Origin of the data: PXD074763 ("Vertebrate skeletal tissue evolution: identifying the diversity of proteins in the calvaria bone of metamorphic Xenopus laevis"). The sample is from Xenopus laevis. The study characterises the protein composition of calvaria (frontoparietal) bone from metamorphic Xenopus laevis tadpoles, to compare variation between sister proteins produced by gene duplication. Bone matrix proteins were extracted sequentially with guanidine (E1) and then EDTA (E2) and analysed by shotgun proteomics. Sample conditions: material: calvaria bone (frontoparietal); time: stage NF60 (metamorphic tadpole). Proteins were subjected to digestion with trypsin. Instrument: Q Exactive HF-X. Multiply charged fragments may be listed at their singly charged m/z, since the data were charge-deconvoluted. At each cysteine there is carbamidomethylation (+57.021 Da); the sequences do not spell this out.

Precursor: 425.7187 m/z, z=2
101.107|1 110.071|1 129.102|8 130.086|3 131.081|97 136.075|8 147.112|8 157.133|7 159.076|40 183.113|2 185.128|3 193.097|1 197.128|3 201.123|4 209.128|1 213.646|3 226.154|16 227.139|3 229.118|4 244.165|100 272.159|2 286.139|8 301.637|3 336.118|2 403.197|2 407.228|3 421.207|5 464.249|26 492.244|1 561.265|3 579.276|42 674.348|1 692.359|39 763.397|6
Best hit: SALDGYPK - very strong
Molecular formula: C38H59N9O13
Monoisotopic mass: 849.4232 Da
Precursor mass error: -0.5 ppm
Cleavages seen: 7 of 7
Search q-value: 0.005
Protein match: SMB domain-containing protein (XELAEV_18011715mg, A0A974HXH4)
Residues whose order the peaks leave open: none
What each peak is: 101.11 (imm. K); 129.10 (y(1)-18); 130.09 (y(1)-17); 131.08 (a(2)); 136.08 (imm. Y); 147.11 (y(1)); 157.13 (internal AL-28); 159.08 (b(2)); 185.13 (internal AL); 201.12 (internal LD-28); 226.15 (y(2)-18); 227.14 (y(2)-17); 229.12 (internal LD); 244.17 (y(2)); 272.16 (b(3)); 286.14 (internal LDG); 336.12 (internal DGY); 407.23 (y(3)); 464.25 (y(4)); 561.27 (y(5)-18); 579.28 (y(5)); 674.35 (y(6)-18); 692.36 (y(6)); 763.40 (y(7))